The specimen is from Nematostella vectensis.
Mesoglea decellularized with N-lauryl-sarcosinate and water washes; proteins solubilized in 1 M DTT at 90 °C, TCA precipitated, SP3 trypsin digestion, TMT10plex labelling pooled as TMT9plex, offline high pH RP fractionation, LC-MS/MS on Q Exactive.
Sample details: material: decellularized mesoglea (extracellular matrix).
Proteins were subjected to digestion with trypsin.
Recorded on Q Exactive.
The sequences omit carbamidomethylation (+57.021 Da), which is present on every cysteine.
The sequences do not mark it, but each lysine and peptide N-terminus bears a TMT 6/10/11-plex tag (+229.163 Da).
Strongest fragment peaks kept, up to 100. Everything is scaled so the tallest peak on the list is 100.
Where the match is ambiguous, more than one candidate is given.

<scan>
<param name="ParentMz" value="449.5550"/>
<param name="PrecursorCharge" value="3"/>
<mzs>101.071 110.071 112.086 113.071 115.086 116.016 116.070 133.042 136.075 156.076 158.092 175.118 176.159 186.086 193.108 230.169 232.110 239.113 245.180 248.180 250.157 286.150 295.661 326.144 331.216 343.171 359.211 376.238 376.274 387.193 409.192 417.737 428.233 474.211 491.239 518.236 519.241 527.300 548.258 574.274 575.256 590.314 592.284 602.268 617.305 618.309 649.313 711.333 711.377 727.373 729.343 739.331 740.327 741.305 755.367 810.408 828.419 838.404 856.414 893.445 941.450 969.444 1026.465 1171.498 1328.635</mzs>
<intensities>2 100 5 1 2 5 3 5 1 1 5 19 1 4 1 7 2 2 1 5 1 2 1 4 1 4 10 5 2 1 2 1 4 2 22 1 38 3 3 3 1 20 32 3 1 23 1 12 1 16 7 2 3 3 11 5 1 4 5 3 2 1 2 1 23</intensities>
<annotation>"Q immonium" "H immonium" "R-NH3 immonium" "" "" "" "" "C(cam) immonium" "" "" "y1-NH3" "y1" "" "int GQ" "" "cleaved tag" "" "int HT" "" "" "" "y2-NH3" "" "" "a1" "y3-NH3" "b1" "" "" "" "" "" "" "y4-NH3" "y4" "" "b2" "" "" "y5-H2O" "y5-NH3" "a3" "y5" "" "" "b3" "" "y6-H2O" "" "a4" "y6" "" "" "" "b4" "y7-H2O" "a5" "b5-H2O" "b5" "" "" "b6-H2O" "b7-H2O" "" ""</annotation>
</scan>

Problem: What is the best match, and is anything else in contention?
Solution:
  ECVHTMGQR 99%

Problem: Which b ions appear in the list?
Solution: b1, b2, b3, b4 and b5.